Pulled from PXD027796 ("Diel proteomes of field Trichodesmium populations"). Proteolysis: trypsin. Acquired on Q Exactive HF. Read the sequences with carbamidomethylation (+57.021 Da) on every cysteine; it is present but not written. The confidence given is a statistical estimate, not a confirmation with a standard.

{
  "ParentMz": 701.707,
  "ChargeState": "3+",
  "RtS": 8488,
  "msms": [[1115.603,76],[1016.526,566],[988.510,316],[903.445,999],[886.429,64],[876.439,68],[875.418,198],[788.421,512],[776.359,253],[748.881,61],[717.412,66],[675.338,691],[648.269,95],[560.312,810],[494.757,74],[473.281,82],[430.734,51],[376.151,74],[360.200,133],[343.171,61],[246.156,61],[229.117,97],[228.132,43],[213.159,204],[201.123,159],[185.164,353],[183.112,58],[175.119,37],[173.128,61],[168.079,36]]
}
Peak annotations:
175.12 y1
246.16 y2
360.20 y3
473.28 y4
560.31 y5
675.34 y6
788.42 y7
903.45 y8
1016.53 y9
1115.60 y10
213.16 b2
430.73 b8^2
988.51 b9
494.76 b9^2
343.17 y3-NH3
886.43 y8-NH3
185.16 a2
173.13 int(SI-CO)
183.11 int(SI-H2O)
201.12 int(SI)
228.13 int(QV)
229.12 int(LD)
376.15 int(PYD)
First choice: IVKPYDGSQVLDLDSINAR 0.99
Mods: none
Molecular formula: C92H151N25O31
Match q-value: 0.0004